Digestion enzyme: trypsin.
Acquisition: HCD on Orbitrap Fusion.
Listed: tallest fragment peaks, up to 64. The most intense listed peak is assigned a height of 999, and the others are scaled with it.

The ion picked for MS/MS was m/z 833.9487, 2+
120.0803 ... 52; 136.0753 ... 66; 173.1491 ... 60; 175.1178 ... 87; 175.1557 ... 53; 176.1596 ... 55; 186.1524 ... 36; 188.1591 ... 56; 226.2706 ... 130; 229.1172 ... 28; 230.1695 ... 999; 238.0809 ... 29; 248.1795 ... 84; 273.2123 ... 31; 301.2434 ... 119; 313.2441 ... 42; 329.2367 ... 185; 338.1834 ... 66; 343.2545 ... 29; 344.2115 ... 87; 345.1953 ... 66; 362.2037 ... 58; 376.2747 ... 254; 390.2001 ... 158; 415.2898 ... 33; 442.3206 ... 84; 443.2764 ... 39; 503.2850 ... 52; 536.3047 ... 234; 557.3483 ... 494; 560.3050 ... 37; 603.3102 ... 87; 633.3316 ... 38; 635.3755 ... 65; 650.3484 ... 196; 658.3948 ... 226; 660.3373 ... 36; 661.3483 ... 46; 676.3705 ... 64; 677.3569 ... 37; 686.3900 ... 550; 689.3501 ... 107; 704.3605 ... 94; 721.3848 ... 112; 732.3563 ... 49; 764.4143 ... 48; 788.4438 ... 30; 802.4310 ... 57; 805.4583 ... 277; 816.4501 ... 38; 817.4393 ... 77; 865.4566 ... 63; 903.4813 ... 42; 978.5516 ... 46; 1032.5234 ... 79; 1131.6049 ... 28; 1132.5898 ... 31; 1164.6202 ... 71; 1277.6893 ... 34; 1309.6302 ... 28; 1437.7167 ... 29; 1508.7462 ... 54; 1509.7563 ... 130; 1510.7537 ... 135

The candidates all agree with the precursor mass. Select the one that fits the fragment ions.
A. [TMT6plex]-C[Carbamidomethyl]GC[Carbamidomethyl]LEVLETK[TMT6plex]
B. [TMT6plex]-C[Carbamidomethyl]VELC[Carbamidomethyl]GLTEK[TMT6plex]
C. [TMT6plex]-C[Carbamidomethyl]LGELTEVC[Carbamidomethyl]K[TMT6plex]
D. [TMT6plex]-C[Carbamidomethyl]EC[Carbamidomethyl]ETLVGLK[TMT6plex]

Option C.

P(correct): 0.99
Peak annotations:
  230.17 cleaved tag
  362.20 a1
  376.27 y1
  390.20 b1
  503.29 b2
  536.30 y2
  560.31 b3
  635.38 y3
  689.35 b4
  764.41 y4
  802.43 b5
  865.46 y5
  903.48 b6
  978.55 y6
  1032.52 b7
  1131.60 b8
  1164.62 y8
  1277.69 y9